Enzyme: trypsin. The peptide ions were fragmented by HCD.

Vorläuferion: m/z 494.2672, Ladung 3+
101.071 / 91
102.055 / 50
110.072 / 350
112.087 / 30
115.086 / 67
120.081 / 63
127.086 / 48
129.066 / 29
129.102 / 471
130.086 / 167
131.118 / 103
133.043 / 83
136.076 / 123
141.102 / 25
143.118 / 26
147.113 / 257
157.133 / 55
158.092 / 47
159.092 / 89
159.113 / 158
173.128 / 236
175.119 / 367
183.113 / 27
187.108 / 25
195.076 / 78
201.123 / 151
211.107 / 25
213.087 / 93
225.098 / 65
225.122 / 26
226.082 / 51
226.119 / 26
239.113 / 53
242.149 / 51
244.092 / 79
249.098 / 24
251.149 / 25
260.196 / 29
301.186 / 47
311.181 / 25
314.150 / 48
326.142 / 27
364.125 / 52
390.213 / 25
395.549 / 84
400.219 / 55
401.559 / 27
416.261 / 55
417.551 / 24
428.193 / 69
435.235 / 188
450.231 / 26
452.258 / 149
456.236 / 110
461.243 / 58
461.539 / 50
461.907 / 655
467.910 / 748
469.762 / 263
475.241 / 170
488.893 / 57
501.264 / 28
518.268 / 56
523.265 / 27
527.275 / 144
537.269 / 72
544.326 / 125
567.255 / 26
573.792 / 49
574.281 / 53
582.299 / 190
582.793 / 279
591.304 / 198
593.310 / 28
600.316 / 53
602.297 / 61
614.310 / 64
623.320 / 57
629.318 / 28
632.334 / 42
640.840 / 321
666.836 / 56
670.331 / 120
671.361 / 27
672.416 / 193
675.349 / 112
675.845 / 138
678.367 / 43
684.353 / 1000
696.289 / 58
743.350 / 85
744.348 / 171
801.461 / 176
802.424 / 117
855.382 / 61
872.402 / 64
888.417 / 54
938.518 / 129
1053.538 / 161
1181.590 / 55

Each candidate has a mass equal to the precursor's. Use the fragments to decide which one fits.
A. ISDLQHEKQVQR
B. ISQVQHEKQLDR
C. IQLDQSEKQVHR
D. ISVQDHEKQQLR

D = ISVQDHEKQQLR.

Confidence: 99%
Peak labels: 101.071 is immonium Q | 102.055 is immonium E | 110.072 is immonium H | 112.087 is immonium R-NH3 | 158.092 is y1-NH3 | 159.113 is SV-CO internal | 173.128 is a2 | 175.119 is y1 | 183.113 is b2-H2O | 187.108 is SV internal | 201.123 is b2 | 242.149 is QL internal | 244.092 is QD internal | 416.261 is y3 | 461.243 is y7-NH3++ | 469.762 is y7++ | 518.268 is y8-H2O++ | 523.265 is HEKQ internal | 527.275 is y8++ | 544.326 is y4 | 582.299 is y9-H2O++ | 582.793 is y9-NH3++ | 591.304 is y9++ | 632.334 is y10-NH3++ | 640.840 is y10++ | 672.416 is y5 | 675.349 is y11-H2O++ | 675.845 is y11-NH3++ | 684.353 is y11++ | 801.461 is y6 | 938.518 is y7 | 1053.538 is y8 | 1181.590 is y9